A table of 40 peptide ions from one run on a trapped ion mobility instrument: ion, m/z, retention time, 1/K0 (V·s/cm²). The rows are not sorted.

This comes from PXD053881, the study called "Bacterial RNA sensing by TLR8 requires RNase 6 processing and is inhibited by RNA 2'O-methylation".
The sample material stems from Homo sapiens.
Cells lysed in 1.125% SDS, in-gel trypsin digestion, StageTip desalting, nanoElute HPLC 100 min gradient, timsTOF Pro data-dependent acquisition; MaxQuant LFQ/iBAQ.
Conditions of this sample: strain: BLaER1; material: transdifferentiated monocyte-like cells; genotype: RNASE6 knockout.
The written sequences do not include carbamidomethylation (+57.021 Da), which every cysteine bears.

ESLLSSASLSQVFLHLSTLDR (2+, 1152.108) RT 90.9 min; 1/K0 = 1.396
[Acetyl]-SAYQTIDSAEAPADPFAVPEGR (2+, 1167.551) RT 74.4 min; 1/K0 = 1.218
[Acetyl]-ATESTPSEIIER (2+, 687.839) RT 50.8 min; 1/K0 = 0.970
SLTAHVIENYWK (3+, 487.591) RT 55.5 min; 1/K0 = 0.785
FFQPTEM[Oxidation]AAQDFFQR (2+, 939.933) RT 75.1 min; 1/K0 = 1.145
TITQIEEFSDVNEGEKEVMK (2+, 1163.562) RT 62.8 min; 1/K0 = 1.366
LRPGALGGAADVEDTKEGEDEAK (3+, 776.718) RT 27.0 min; 1/K0 = 0.968
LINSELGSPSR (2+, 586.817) RT 25.5 min; 1/K0 = 0.866
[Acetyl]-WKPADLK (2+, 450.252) RT 25.7 min; 1/K0 = 0.807
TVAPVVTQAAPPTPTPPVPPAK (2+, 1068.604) RT 59.5 min; 1/K0 = 1.185
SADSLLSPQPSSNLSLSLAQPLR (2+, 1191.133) RT 81.3 min; 1/K0 = 1.263
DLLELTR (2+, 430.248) RT 55.2 min; 1/K0 = 0.785
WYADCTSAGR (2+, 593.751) RT 19.0 min; 1/K0 = 0.855
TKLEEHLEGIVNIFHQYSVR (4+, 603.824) RT 78.5 min; 1/K0 = 0.917
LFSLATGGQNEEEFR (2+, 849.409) RT 62.3 min; 1/K0 = 1.065
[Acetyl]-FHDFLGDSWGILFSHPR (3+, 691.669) RT 90.0 min; 1/K0 = 0.948
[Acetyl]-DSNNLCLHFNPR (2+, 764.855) RT 48.1 min; 1/K0 = 1.011
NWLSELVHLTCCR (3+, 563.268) RT 86.2 min; 1/K0 = 0.833
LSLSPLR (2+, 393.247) RT 40.7 min; 1/K0 = 0.755
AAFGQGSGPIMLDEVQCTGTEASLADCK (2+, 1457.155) RT 75.0 min; 1/K0 = 1.403
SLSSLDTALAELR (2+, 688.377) RT 77.0 min; 1/K0 = 0.974
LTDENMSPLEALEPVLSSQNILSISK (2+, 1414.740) RT 93.0 min; 1/K0 = 1.390
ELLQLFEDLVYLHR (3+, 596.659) RT 93.2 min; 1/K0 = 0.836
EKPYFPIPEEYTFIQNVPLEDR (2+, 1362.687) RT 85.0 min; 1/K0 = 1.349
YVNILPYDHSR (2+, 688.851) RT 40.8 min; 1/K0 = 1.005
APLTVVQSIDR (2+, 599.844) RT 47.0 min; 1/K0 = 0.904
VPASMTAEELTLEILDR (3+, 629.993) RT 88.1 min; 1/K0 = 0.885
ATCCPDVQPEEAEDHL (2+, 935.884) RT 42.1 min; 1/K0 = 1.105
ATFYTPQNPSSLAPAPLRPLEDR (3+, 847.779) RT 71.3 min; 1/K0 = 0.945
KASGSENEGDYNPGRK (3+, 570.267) RT 2.9 min; 1/K0 = 0.825
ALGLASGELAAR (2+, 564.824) RT 43.0 min; 1/K0 = 0.904
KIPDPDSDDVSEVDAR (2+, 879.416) RT 31.2 min; 1/K0 = 1.059
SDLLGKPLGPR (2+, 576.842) RT 31.2 min; 1/K0 = 0.907
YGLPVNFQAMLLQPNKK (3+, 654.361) RT 80.4 min; 1/K0 = 0.925
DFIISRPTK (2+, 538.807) RT 29.2 min; 1/K0 = 0.859
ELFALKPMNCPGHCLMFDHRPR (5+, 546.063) RT 58.8 min; 1/K0 = 0.846
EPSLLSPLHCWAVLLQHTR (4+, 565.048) RT 86.5 min; 1/K0 = 0.841
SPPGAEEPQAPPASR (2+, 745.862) RT 15.7 min; 1/K0 = 0.975
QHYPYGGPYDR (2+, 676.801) RT 18.1 min; 1/K0 = 0.960
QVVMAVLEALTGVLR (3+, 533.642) RT 95.3 min; 1/K0 = 0.864